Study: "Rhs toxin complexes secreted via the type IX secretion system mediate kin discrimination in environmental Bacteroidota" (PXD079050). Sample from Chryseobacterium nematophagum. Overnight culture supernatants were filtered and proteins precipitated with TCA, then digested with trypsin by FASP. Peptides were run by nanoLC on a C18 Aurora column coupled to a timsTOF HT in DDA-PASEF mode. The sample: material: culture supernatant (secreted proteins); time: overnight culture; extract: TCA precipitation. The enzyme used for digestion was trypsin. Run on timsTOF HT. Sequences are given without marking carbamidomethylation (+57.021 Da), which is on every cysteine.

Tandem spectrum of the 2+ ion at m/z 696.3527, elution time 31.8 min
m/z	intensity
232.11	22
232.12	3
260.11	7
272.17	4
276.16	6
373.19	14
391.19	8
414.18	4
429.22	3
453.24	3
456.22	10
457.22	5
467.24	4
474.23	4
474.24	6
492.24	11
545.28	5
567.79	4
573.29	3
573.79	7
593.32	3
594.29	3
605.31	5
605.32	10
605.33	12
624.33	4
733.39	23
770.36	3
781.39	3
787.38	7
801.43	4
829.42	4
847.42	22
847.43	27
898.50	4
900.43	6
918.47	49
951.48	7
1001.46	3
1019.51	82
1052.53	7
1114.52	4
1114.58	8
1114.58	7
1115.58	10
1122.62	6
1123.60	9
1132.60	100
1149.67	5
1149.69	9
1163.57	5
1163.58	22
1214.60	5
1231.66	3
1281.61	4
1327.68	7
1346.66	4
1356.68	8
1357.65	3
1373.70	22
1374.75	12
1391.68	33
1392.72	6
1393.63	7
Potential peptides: {"CVLTANQLTDTR": "almost certain, 99%"}
Modified residues: only the fixed ones; Molecular formula: C56H98N18O21S; Mass error: +2.4 ppm; Matched intensity: 58%; Neutral mass: 1390.691 Da
Matched peaks:
276.16 → y2
391.19 → y3
492.24 → y4
605.32 → y5
733.39 → y6
847.43 → y7
918.47 → y8
1019.51 → y9
1132.60 → y10
1231.66 → y11
260.11 → b2
373.19 → b3
474.24 → b4
545.28 → b5
787.38 → b7
474.23 → y4-18
829.42 → y7-18
1114.58 → y10-18
1115.58 → y10-17
456.22 → b4-18
770.36 → b7-17
232.11 → a2